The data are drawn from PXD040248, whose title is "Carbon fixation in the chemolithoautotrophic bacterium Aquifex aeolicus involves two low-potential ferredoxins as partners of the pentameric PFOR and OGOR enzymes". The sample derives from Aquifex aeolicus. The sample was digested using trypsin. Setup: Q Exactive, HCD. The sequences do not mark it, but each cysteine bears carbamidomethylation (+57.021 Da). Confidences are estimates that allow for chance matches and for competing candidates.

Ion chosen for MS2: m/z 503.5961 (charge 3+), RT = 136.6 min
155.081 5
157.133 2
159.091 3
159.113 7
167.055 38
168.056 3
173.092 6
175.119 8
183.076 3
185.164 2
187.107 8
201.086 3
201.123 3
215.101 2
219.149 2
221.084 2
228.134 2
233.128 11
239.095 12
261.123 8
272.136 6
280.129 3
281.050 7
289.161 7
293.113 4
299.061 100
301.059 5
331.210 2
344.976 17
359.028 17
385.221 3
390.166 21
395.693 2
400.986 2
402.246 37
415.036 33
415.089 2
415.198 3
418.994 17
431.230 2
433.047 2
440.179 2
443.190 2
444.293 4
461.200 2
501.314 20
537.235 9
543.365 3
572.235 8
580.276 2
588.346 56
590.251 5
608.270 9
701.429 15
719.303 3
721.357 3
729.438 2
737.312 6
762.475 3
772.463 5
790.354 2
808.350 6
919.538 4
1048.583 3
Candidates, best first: {"EAPYEFALSVINR": 0.99}
Modified residues: none | Elemental formula: C69H105N17O21 | Theoretical neutral mass: 1507.7671 Da | Bond coverage: 10 of 12 | Protein match: Probable inorganic carbon transporter subunit DabA (dabA, O67026) | Location: 952-964 | Taxon: Aquifex aeolicus | Peptide ends: one end was not made by the enzyme | Stretches of unproven order: E1-A2, P3-Y4
What each peak is: a2 at 173.092 | y1 at 175.119 | b2-H2O at 183.076 | b2 at 201.086 | y2-NH3 at 272.136 | b3-H2O at 280.129 | y2 at 289.161 | y3-NH3 at 385.221 | internal-PYE at 390.166 | y3 at 402.246 | internal-YEF at 440.179 | b4-H2O at 443.190 | b4 at 461.200 | y4 at 501.314 | internal-PYEF at 537.235 | b5-H2O at 572.235 | y5 at 588.346 | b5 at 590.251 | internal-PYEFA at 608.270 | y6 at 701.429 | b6-H2O at 719.303 | internal-PYEFAL at 721.357 | b6 at 737.312 | y7 at 772.463 | b7 at 808.350 | y8 at 919.538 | y9 at 1048.583